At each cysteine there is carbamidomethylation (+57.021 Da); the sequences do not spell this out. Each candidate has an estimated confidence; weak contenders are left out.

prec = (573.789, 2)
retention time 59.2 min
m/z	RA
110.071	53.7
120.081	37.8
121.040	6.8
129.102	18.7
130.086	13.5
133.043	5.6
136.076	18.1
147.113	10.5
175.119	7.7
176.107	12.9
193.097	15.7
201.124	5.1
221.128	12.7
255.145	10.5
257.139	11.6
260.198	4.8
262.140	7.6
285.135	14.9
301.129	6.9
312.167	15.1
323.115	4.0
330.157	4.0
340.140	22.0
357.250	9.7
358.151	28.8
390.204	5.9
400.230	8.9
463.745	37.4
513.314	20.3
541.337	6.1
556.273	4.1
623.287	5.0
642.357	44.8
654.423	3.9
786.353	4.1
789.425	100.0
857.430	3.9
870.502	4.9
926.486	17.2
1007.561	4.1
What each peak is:
- 175.119: y1 +R
- 400.230: y4 +AGP
- 513.314: y5 +L
- 642.357: y6 +E
- 789.425: y7 +F
- 926.486: y8 +H
- 463.745: y8(2+)
- 358.151: b3 +GYH
- 255.145: y2-NH3
- 312.167: y3-NH3
- 340.140: b3-H2O
- 193.097: a2
- 330.157: a3
- 257.139: int HF-CO
- 285.135: int HF
- 301.129: int YH
- 390.204: int FEL
- 110.071: imm H
- 120.081: imm F
- 136.076: imm Y
ID: GYHFELAGPR
Confidence: near certain
Modifications: none
Bond coverage: 6 of 9
Protein: Leiomodin-1 (LMOD1, P29536)
Position in protein: 451-460
Order not shown by the fragments: G1-Y2, A7-P9

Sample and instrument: Sample source (organism): Homo sapiens. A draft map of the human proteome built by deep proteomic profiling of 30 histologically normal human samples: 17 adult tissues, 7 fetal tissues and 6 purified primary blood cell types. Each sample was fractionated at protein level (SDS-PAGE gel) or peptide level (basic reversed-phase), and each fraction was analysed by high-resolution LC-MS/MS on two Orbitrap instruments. Recorded for this sample: clinical group: histologically normal; time: adult; material: urinary bladder; extract: SDS-PAGE gel protein fractionation; method: gel fractionation, LTQ Orbitrap Elite; fraction: 10. The experiment used HCD for fragmentation.